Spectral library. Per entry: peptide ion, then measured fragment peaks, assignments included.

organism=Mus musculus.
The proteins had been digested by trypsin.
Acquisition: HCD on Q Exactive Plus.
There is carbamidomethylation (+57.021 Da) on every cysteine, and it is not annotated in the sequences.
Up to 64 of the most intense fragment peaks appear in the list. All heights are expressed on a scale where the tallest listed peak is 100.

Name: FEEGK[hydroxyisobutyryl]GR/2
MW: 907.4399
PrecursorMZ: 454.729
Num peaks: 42
102.055 1 imm E
112.087 1 imm R-NH3
120.081 100 imm F
129.103 3
136.076 1
141.103 3
152.107 5
157.097 1
158.093 3 y1-NH3
169.098 1
170.118 16
175.120 8 y1
186.092 7
187.145 3
204.102 2
215.115 1 y2-NH3
232.141 9 y2
241.083 1
244.167 1 internal GK[hydroxyisobutyryl]-CO
249.124 35 a2
272.161 3 internal GK[hydroxyisobutyryl]
277.119 7 b2
383.193 3 internal EGK[hydroxyisobutyryl]-H2O
401.207 3 internal EGK[hydroxyisobutyryl]
419.231 1
429.248 1 y3-NH3
446.275 3 y3
468.257 2
485.288 2 y4-H2O
486.269 2 y4-NH3
503.295 27 y4
569.301 1
606.331 2
614.328 11 y5-H2O
615.322 5
632.339 53 y5
653.364 2
693.363 4
725.363 1
740.394 2
743.371 9 y6-H2O
761.382 28 y6
How sure: 90%

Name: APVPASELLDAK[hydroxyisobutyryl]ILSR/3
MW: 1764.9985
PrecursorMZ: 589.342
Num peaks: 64
111.044 7
113.060 6
120.081 7
133.086 40
136.076 16
141.102 15 a2
152.107 12
155.071 6
169.098 38 b2
170.118 67
173.468 10
173.487 18
175.119 26 y1
177.113 6
187.144 16
197.130 8 internal PV
199.097 6
199.180 9
229.118 9 internal LD
245.124 10 y2-NH3
256.129 11 internal PAS
262.152 57 y2
265.119 11
268.167 11 b3
286.176 11 internal AK[hydroxyisobutyryl]
293.114 8
300.227 7
330.165 7 internal SEL
351.730 8 y5 2+
358.209 8 y3-NH3
365.222 9 b4
367.161 11
375.237 74 y3
383.192 5
385.172 34 internal PASE
401.203 20 internal DAK[hydroxyisobutyryl]
402.199 6
436.256 8 b5
456.210 6
473.300 6
488.320 100 y4
498.254 25 internal PASEL
516.298 6
569.297 11
611.343 7 internal PASELL
652.333 27 b7
702.452 46 y5
726.366 17
737.423 9 a8
765.417 30 b8
773.489 43 y6
797.412 6
814.422 7
870.524 7
871.506 7
878.499 6 b9
885.482 8
888.516 93 y7
993.526 15 b10
1001.605 16 y8
1064.574 9 b11
1065.562 8
1081.595 16
1114.692 8 y9
How sure: 90%

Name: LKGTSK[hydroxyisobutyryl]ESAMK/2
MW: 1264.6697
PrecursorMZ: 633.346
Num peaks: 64
104.053 3 imm M
113.831 1
113.841 1
129.103 100 y1-H2O
129.113 1
130.087 5 y1-NH3
147.113 11 y1
152.106 1
156.102 1
159.076 1 internal GT
170.118 8
173.474 1
173.491 1
175.119 1
185.165 1
186.124 1 internal KG
187.144 3
197.165 2
214.120 3
225.161 3 b2-NH3
242.186 7 b2
278.154 7 y2
284.161 2 internal SK[hydroxyisobutyryl]-H2O
299.208 2 b3
302.173 3 internal SK[hydroxyisobutyryl]
315.168 2
344.182 2 internal K[hydroxyisobutyryl]E
349.190 4 y3
431.216 4 internal SK[hydroxyisobutyryl]E
436.223 10 y4
442.233 2
547.256 2 y5-H2O
559.288 1
565.267 7 y5
567.796 5 y10-H2O 2+
568.291 3 y10-NH3 2+
571.274 2
576.803 20 y10 2+
581.303 1
581.798 2
589.286 1
615.837 1
616.332 2
624.347 1
624.841 1
640.303 1
658.306 1
711.332 2
729.347 4
747.355 2
779.398 5 y6
804.411 1
857.446 2
866.435 8 y7
875.451 3
967.481 5 y8
968.470 4
988.521 3
989.501 2
990.476 2
1006.489 8 y9-H2O
1024.501 56 y9
1119.566 1 b10
1152.597 2 y10
How sure: 90%

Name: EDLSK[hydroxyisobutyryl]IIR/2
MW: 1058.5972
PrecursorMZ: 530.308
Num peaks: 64
102.055 10 a1
110.072 5
116.071 10
120.081 6
129.102 6
133.086 2
136.076 3
143.119 8
147.113 2
152.107 11
155.082 3
158.093 3 y1-NH3
170.118 29
171.114 3
173.129 5 internal LS-CO
173.473 3
175.119 44 y1
181.061 11
183.113 2 internal LS-H2O
187.145 12
199.072 17
199.182 3 internal II-CO
201.124 9 internal LS
217.083 13 a2
227.067 20 b2-H2O
227.176 3 internal II
245.078 26 b2
256.166 3
266.151 3
271.177 6 y2-NH3
284.163 6 internal SK[hydroxyisobutyryl]-H2O
288.203 34 y2
294.146 4
299.208 2
300.229 4
302.171 9 internal SK[hydroxyisobutyryl]
312.156 3
326.245 4
340.151 5 b3-H2O
351.731 5 y5 2+
381.181 2
384.262 3 y3-NH3
389.252 2
397.245 4 internal LSK[hydroxyisobutyryl]-H2O
401.288 48 y3
409.173 5
415.256 6 internal LSK[hydroxyisobutyryl]
425.264 2
426.199 2
427.187 4 b4-H2O
460.288 4
477.243 4
591.323 2
597.406 5 y4-H2O
615.421 38 y4
623.305 3
678.358 2
684.445 14 y5-H2O
685.439 5
702.453 100 y5
735.383 11
797.527 3 y6-H2O
815.537 31 y6
930.571 11 y7
How sure: 90%